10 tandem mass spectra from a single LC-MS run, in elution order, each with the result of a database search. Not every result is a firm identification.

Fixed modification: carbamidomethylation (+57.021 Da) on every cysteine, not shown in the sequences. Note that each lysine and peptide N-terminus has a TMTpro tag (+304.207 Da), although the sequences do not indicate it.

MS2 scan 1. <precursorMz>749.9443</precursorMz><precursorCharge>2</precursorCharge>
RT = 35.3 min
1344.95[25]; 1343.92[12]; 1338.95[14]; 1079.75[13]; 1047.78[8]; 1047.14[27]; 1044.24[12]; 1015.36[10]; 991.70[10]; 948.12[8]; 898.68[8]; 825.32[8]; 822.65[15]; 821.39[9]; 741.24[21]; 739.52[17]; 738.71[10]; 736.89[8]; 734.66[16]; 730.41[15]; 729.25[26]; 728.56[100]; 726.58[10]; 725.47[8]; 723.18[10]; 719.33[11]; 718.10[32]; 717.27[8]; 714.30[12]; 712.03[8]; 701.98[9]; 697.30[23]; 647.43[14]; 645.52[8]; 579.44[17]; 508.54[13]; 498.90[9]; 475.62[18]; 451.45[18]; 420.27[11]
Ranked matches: {"DSGIGSVAGK": "99%"}
Precursor mass error: +6.2 ppm
Cleavages seen: 7 of 9
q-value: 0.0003
Protein: Outer kinetochore KNL1 complex subunit KNL1 (KNL1, Q8NG31)
Order taken from the database: S2-I4
Fragment matches:
m/z 420.27: b1
m/z 451.45: y1
m/z 508.54: y2
m/z 579.44: y3
m/z 734.66: b5
m/z 741.24: parent-H2O 2+
m/z 821.39: b6
m/z 822.65: y6
m/z 991.70: b8
m/z 1079.75: y9

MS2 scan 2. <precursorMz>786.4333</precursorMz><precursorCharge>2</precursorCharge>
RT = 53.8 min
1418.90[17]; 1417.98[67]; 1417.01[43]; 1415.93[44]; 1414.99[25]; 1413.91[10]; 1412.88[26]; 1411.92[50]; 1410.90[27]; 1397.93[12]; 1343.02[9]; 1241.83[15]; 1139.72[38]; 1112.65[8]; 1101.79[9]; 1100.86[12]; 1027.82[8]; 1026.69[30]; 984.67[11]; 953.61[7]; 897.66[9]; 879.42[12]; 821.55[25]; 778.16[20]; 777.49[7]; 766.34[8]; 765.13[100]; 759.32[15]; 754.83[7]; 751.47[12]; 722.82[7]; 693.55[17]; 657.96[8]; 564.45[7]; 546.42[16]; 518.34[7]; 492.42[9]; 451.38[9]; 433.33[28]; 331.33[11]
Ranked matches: {"QLFQYQEGVR": "99%"}
Precursor mass error: +5.9 ppm
Cleavages seen: 8 of 9
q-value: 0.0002
Protein: Pre-mRNA cleavage complex 2 protein Pcf11 (PCF11, O94913)
Order taken from the database: G8-V9
Fragment matches:
m/z 331.33: y3
m/z 433.33: b1
m/z 518.34: a2
m/z 546.42: b2
m/z 693.55: b3
m/z 751.47: y6
m/z 777.49: parent-H2O 2+
m/z 821.55: b4
m/z 879.42: y7
m/z 984.67: b5
m/z 1026.69: y8
m/z 1027.82: y8 13C
m/z 1112.65: b6
m/z 1139.72: y9
m/z 1241.83: b7
m/z 1397.93: b9

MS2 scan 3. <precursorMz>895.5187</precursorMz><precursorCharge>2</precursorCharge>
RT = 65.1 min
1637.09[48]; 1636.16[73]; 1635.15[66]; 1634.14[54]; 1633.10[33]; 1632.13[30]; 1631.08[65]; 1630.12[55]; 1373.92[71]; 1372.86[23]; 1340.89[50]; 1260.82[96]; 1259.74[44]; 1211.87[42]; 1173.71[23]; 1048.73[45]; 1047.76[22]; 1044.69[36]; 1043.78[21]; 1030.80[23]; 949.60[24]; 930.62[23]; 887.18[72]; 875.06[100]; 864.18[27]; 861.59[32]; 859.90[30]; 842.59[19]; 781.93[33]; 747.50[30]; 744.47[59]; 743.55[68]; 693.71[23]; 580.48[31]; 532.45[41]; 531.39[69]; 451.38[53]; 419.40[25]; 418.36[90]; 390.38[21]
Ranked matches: {"LISENSVYEK": "99%"}
Precursor mass error: +6.1 ppm
Cleavages seen: 8 of 9
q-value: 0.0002
Protein: Chromatin assembly factor 1 subunit A (CHAF1A, Q13111)
Order taken from the database: S3-E4
Fragment matches:
m/z 390.38: a1
m/z 418.36: b1
m/z 419.40: b1 13C
m/z 451.38: y1
m/z 531.39: b2
m/z 580.48: y2
m/z 743.55: y3
m/z 747.50: b4
m/z 842.59: y4
m/z 861.59: b5
m/z 930.62: b6-H2O
m/z 1030.80: b7-NH3
m/z 1043.78: y6
m/z 1047.76: b7
m/z 1259.74: y8
m/z 1372.86: y9

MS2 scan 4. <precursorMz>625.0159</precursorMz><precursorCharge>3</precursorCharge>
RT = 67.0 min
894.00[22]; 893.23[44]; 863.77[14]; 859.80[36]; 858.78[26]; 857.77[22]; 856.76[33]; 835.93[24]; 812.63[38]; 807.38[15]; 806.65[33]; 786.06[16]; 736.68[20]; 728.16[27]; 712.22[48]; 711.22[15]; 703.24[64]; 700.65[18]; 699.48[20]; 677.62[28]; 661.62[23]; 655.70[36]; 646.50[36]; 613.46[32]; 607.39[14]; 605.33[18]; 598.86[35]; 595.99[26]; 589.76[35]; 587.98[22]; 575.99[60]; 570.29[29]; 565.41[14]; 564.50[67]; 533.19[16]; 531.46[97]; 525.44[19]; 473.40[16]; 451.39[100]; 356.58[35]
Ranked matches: {"RLGEWDLPEAVQR": "55%", "EDAQDFEGLLK": "15%"}
More than one peptide fits the precursor and some of the fragments.
Fragment matches for the first candidate:
m/z 473.40: y4
m/z 531.46: b6 2+
m/z 587.98: b7 2+
m/z 699.48: y6
m/z 736.68: b10 2+
m/z 786.06: b11 2+
m/z 812.63: y7

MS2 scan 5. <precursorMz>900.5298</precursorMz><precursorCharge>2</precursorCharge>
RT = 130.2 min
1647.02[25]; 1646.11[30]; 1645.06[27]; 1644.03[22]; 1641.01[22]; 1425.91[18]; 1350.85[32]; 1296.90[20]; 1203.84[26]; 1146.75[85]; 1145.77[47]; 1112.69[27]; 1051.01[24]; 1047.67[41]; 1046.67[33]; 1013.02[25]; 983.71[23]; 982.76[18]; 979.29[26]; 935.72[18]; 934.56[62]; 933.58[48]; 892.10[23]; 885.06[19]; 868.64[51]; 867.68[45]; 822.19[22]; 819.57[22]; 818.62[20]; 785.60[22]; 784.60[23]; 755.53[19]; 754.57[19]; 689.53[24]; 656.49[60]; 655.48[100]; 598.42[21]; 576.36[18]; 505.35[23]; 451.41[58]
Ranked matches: {"AEALEDLVGFK": "99%"}
Precursor mass error: +6.9 ppm
Cleavages seen: 9 of 10
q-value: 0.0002
Protein: Proliferation marker protein Ki-67 (MKI67, P46013)
Order taken from the database: A1-E2
Fragment matches:
m/z 451.41: y1
m/z 505.35: b2
m/z 576.36: b3
m/z 598.42: y2
m/z 655.48: y3
m/z 689.53: b4
m/z 754.57: y4
m/z 818.62: b5
m/z 867.68: y5
m/z 933.58: b6
m/z 982.76: y6
m/z 1046.67: b7
m/z 1145.77: b8

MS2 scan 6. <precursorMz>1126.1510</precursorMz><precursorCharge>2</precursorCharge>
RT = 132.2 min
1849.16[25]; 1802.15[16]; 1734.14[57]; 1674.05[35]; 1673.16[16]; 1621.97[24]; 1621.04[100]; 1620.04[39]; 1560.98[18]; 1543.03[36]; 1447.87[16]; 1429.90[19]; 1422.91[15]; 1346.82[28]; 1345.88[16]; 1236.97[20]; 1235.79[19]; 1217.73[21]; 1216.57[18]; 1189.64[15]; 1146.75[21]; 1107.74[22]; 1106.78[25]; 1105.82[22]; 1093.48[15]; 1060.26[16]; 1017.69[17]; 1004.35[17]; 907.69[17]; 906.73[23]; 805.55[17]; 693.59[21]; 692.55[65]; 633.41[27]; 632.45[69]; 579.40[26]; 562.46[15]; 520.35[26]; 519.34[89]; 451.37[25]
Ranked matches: {"VDLPTWEAETIIQK": "99%"}
Precursor mass error: +5.2 ppm
Cleavages seen: 10 of 13
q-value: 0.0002
Protein: Phosphatidylinositol 3,4,5-trisphosphate 5-phosphatase 1 (INPP5D, Q92835)
Order taken from the database: V1-D2, P4-W6
Fragment matches:
m/z 451.37: y1
m/z 519.34: b2
m/z 520.35: b2 13C
m/z 562.46: y2-NH3
m/z 579.40: y2
m/z 632.45: b3
m/z 633.41: b3 13C
m/z 692.55: y3
m/z 693.59: y3 13C
m/z 805.55: y4
m/z 906.73: y5
m/z 907.69: y5 13C
m/z 1017.69: y6-H2O
m/z 1106.78: y7
m/z 1107.74: y7 13C
m/z 1216.57: b8
m/z 1217.73: y8-H2O
m/z 1235.79: y8
m/z 1345.88: b9
m/z 1620.04: y11

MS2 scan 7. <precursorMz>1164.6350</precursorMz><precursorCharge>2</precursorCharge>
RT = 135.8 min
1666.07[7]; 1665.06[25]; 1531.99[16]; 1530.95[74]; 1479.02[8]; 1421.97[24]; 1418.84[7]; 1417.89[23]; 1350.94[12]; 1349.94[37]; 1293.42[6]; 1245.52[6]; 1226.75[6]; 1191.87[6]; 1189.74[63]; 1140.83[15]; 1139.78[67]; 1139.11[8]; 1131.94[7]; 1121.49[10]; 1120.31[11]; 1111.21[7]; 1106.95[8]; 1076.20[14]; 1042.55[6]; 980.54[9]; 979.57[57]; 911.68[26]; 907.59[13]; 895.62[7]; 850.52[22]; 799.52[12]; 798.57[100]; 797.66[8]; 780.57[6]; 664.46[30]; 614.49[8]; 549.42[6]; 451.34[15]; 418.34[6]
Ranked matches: {"LMDGEEPLPMLPSYK": "99%"}
Precursor mass error: +6.5 ppm
Cleavages seen: 10 of 14
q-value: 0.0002
Protein: DNA topoisomerase 2-alpha (TOP2A, P11388)
Order taken from the database: G4-E5, P7-L8, P9-M10, P12-S13
Fragment matches:
m/z 418.34: b1
m/z 451.34: y1
m/z 549.42: b2
m/z 614.49: y2
m/z 664.46: b3
m/z 780.57: y4-H2O
m/z 798.57: y4
m/z 799.52: y4 13C
m/z 850.52: b5
m/z 911.68: y5
m/z 979.57: b6
m/z 980.54: b6 13C
m/z 1139.78: y7
m/z 1140.83: y7 13C
m/z 1189.74: b8
m/z 1349.94: y9
m/z 1350.94: y9 13C
m/z 1417.89: b10
m/z 1418.84: b10 13C
m/z 1479.02: y10
m/z 1530.95: b11
m/z 1531.99: b11 13C
m/z 1665.06: y12
m/z 1666.07: y12 13C

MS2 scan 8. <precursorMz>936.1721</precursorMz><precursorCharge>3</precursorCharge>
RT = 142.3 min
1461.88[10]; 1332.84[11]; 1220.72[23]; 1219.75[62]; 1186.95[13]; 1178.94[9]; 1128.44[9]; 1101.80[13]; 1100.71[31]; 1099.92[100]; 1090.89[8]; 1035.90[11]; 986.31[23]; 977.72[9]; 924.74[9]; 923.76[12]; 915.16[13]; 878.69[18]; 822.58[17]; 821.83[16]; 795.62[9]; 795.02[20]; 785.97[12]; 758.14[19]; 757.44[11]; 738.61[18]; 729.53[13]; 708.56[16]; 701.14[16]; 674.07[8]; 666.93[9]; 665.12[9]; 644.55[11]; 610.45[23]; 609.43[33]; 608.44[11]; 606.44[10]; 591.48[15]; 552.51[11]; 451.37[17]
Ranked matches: {"GTSNMSFEELLELQSQVGTK": "90%"}
Precursor mass error: +8.2 ppm
Cleavages seen: 12 of 19
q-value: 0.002
Protein: Ribosomal RNA processing protein 36 homolog (RRP36, Q96EU6)
Order taken from the database: G1-M5, S6-E9
Fragment matches:
m/z 451.37: y1
m/z 552.51: y2
m/z 591.48: y3-H2O
m/z 609.43: y3
m/z 644.55: b9 2+
m/z 701.14: b10 2+
m/z 708.56: y4
m/z 757.44: b11 2+
m/z 795.62: b5
m/z 821.83: b12 2+
m/z 878.69: b13 2+
m/z 923.76: y6
m/z 924.74: y6 13C
m/z 986.31: b15 2+
m/z 1090.89: b17-H2O 2+
m/z 1099.92: b17 2+
m/z 1128.44: b18 2+
m/z 1178.94: b19 2+

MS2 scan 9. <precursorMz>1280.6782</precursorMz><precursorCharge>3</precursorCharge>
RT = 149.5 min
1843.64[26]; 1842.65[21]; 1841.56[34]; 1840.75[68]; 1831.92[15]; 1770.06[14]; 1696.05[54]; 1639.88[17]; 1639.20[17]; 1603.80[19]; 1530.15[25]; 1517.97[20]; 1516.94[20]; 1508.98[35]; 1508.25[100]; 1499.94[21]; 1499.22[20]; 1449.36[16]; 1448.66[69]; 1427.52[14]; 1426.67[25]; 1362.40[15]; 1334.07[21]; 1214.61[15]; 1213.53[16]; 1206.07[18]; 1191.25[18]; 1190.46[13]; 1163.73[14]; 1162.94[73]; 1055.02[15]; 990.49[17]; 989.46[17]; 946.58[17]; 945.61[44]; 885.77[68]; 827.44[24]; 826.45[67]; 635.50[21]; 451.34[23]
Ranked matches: {"YENDYPSVILRDPLQTDTLQNDYFAIK": "99%"}
Precursor mass error: +5.5 ppm
Cleavages seen: 12 of 26
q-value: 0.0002
Protein: Protein C-ets-1 (ETS1, P14921)
Order taken from the database: Y1-D4, P6-D12, P13-L14, T16-D17, L19-D22
Fragment matches:
m/z 451.34: y1
m/z 635.50: y3
m/z 826.45: b4
m/z 827.44: b4 13C
m/z 885.77: b12 2+
m/z 945.61: y5
m/z 946.58: y5 13C
m/z 989.46: b5
m/z 990.49: b14 2+
m/z 1055.02: b15 2+
m/z 1162.94: b17 2+
m/z 1213.53: b18 2+
m/z 1334.07: b20 2+ or y20 2+
m/z 1426.67: y22 2+
m/z 1448.66: b22 2+
m/z 1508.25: y23 2+
m/z 1516.94: y10
m/z 1517.97: y10 13C
m/z 1530.15: b23 2+
m/z 1639.20: b25 2+
m/z 1770.06: b12

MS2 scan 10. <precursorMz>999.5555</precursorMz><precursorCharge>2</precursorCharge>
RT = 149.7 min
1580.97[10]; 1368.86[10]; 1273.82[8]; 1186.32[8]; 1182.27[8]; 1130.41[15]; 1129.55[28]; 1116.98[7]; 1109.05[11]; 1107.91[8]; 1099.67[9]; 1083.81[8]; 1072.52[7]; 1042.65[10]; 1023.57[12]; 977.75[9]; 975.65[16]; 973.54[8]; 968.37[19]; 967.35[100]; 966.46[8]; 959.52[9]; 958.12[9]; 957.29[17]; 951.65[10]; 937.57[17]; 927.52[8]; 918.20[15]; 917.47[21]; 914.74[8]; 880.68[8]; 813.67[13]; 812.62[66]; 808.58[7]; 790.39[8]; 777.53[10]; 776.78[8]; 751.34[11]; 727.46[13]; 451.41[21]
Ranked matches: {"IIVVMDAYGSELVER": "60%"}
Fragment matches:
m/z 975.65: b6
m/z 1023.57: y9
m/z 1368.86: y12
m/z 1580.97: y14

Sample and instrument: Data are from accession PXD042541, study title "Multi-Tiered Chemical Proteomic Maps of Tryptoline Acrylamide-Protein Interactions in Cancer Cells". Sample origin: Homo sapiens. The study maps protein targets of stereochemically defined, alkyne-tagged tryptoline acrylamide electrophiles (stereoprobes) in human cancer cells. It combines protein-directed and cysteine-directed activity-based protein profiling of compound-treated cells. Each run appears to combine several compound treatments in one multiplexed sample. Sample conditions: strain: Ramos; material: cells. Cleaved with trypsin. The fragmentation method was CID. MS2 resolution: low (0.5 m/z tolerance).